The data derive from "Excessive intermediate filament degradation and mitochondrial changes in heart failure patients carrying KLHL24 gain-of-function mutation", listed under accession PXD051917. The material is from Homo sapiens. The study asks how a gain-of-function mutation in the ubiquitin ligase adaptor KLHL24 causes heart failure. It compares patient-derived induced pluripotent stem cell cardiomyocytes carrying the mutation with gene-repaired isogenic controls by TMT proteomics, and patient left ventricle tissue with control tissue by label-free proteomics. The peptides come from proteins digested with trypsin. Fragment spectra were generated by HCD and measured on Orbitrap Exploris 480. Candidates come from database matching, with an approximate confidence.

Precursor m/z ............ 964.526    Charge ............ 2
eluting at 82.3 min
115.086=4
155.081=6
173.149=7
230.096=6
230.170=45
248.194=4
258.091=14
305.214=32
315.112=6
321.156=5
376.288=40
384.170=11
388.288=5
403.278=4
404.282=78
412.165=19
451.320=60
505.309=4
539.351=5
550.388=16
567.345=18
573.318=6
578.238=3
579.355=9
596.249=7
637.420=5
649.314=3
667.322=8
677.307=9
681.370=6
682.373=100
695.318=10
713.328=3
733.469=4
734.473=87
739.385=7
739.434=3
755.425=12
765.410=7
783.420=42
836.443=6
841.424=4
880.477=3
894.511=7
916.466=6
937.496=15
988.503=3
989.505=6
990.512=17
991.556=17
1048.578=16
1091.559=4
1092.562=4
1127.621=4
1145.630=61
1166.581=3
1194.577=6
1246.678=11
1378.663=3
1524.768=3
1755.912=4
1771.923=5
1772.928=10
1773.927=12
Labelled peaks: 451.320 = y1 +K(tmtpro), 550.388 = y2 +V, 637.420 = y3 +S, 734.473 = y4 +P, 894.511 = y5 +C(cam), 991.556 = y6 +P, 1048.578 = y7 +G, 1145.630 = y8 +P, 573.318 = y8^2, 1246.678 = y9 +T, 1524.768 = y11 +YD, 404.282 = b1 +(tmtpro)-V, 567.345 = b2 +Y, 682.373 = b3 +D, 783.420 = b4 +T, 880.477 = b5 +P, 937.496 = b6 +G, 1194.577 = b8 +PC(cam), 1378.663 = b10 +PS, 1127.621 = y8-H2O, 765.410 = b4-H2O, 376.288 = a1, 539.351 = a2, 755.425 = a4, 1166.581 = a8, 155.081 = int(PG), 230.096 = int(PC(cam)-CO), 258.091 = int(PC(cam)), 315.112 = int(GPC(cam)), 412.165 = int(PGPC(cam)), 596.249 = int(PGPC(cam)PS), 305.214 = whole tag
Top candidate: (tmtpro)-VYDTPGPC(cam)PSVK(tmtpro) (near certain)
PTMs: a TMTpro tag on the N-terminus, carbamidomethylation on C8 and a TMTpro tag on K12 | Matched intensity: 75% | Bond coverage: 11 of 11